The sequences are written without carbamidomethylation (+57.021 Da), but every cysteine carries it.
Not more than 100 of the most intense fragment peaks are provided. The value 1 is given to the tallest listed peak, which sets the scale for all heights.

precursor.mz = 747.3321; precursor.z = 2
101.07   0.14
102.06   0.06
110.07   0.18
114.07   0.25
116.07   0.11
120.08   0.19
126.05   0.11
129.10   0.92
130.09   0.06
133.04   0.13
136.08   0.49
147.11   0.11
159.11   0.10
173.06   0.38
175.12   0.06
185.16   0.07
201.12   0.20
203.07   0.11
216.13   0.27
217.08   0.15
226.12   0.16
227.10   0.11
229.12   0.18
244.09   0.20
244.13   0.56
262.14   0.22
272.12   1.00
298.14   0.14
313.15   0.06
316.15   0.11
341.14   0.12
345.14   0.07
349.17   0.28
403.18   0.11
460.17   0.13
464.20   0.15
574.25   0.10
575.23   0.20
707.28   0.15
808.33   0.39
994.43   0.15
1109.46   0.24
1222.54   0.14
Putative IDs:
#1 DGVLDSVTDQDSKD (secure, 99%)
Theoretical neutral mass: 1492.6529 Da; Bonds covered: 9 of 13; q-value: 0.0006; Observed mass: 1492.650 Da; Residues the ladder does not order: D1-G2, S6-V7, D9-Q10, K13-D14
Fragment matches:
262.14	y2
349.17	y3
464.20	y4
707.28	y6
808.33	y7
994.43	y9
1109.46	y10
1222.54	y11
173.06	b2
272.12	b3
574.25	y5-18
575.23	y5-17
244.13	a3
201.12	internal VT
203.07	internal DS
216.13	internal SK
217.08	internal TD
229.12	internal LD
244.09	internal DQ
298.14	internal LDS-18
316.15	internal LDS
345.14	internal TDQ
403.18	internal DSVT
460.17	internal TDQD
101.07	Imm-Q

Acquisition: The sample was taken from Rattus norvegicus. Conditions of this sample: method: nanoLC-MS/MS, data-dependent acquisition, label-free. The proteins were cleaved with trypsin.